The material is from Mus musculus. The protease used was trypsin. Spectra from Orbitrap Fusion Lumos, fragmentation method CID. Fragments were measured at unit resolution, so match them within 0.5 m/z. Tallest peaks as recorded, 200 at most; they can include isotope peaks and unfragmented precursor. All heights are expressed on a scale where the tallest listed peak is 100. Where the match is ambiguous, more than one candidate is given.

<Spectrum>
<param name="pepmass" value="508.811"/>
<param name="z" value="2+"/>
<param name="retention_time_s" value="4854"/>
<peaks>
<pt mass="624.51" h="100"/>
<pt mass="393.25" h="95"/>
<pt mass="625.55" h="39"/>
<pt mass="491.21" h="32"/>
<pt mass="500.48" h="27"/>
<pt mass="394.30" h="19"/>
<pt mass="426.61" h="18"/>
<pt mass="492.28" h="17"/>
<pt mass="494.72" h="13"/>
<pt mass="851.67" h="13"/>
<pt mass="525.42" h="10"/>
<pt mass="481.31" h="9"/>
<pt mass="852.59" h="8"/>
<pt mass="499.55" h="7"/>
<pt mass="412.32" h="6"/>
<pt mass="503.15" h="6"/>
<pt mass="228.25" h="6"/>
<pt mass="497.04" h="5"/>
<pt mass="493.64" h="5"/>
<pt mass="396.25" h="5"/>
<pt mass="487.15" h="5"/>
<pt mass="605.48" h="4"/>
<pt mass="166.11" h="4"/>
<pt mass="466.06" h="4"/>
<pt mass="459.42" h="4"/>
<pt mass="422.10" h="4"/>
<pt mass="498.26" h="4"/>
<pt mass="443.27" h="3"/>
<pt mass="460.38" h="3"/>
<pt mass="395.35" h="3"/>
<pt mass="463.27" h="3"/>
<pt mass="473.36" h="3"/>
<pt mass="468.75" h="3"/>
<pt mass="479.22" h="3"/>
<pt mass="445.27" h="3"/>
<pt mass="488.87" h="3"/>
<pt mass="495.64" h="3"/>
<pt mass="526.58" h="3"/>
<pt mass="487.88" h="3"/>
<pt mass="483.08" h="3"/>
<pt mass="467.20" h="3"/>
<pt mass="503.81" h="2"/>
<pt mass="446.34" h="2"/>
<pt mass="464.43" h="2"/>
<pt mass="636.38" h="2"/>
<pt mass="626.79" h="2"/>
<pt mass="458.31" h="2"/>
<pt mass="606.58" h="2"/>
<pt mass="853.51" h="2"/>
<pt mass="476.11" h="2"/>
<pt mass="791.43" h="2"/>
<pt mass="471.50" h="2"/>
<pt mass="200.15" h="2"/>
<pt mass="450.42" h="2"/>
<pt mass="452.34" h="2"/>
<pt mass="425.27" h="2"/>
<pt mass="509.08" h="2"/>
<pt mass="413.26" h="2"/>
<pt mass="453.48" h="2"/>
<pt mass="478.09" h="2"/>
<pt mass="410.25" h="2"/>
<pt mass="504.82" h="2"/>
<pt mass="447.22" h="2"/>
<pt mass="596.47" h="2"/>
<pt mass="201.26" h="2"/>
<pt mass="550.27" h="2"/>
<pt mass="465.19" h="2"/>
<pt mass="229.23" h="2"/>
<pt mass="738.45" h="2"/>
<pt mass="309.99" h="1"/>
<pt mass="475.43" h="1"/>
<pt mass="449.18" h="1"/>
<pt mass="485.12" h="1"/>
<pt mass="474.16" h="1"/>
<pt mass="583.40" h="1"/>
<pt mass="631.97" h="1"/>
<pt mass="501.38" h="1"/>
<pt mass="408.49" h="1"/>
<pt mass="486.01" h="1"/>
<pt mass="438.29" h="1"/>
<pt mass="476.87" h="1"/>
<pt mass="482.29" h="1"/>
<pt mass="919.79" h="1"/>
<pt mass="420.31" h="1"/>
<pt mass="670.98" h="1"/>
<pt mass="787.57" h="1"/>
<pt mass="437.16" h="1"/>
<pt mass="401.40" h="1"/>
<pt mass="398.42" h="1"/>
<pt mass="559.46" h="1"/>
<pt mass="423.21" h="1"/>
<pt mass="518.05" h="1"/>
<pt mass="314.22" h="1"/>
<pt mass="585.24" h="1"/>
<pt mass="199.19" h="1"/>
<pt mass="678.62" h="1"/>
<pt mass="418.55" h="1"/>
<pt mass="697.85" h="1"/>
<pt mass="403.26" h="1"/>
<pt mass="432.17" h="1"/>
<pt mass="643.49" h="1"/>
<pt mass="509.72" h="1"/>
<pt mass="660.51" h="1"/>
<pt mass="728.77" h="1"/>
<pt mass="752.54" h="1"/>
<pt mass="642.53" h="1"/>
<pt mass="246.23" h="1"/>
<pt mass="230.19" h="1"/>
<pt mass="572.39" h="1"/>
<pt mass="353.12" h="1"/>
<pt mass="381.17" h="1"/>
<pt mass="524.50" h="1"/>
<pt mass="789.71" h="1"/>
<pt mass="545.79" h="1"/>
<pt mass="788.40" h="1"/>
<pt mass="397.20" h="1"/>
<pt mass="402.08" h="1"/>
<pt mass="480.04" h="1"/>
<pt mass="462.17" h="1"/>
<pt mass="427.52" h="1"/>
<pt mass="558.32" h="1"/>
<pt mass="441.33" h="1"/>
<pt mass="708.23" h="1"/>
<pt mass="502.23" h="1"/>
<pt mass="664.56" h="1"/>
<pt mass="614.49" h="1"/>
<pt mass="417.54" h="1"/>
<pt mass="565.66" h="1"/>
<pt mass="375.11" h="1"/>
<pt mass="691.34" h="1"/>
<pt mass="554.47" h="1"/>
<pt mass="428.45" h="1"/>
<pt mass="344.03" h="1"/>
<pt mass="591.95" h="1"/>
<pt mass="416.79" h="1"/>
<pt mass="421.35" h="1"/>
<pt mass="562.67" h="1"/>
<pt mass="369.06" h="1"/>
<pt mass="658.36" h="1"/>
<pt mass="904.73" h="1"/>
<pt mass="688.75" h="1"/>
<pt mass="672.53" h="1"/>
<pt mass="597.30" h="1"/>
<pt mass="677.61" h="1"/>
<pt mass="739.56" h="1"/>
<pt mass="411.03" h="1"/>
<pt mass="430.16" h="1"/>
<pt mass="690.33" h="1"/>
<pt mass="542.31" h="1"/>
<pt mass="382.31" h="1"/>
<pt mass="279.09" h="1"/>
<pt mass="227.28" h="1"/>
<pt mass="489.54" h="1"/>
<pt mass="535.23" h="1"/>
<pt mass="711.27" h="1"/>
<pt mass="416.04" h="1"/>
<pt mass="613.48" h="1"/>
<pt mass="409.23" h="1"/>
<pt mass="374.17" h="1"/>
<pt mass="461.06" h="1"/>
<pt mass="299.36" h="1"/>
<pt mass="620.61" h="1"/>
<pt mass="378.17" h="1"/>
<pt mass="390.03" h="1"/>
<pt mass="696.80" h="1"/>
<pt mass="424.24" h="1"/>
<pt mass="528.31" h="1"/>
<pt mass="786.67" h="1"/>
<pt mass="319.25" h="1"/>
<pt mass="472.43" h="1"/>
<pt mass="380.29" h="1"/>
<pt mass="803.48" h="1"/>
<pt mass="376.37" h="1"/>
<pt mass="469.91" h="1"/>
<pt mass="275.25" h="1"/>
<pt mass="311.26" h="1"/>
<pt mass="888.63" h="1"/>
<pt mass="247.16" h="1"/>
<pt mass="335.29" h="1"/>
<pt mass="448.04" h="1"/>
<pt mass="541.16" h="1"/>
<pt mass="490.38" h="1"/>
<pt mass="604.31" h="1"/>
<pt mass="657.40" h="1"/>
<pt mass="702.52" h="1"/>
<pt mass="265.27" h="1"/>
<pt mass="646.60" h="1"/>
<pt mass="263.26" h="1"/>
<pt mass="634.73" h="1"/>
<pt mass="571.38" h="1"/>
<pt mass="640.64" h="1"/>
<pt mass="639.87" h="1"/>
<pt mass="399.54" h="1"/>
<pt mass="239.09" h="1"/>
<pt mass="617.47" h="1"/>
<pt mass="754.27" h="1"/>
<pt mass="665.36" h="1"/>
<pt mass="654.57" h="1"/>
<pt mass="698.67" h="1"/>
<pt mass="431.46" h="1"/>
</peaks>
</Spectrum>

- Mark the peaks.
  166.11 is y1; 228.25 is b2; 393.25 is y3; 412.32 is b4; 413.26 is b4 iso1; 525.42 is b5; 526.58 is b5 iso1; 605.48 is y5; 624.51 is b6; 625.55 is b6 iso1; 851.67 is b8; 852.59 is b8 iso1

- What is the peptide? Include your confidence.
  1. VQAILVNIF (prob. 0.99)

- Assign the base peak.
  The peak at m/z 624.51 is b6: the first 6 residues (VQAILV), charge 1+.

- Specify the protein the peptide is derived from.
  Succinate--CoA ligase [ADP-forming] subunit beta, mitochondrial (Sucla2, Q9Z2I9), residues 370 to 378.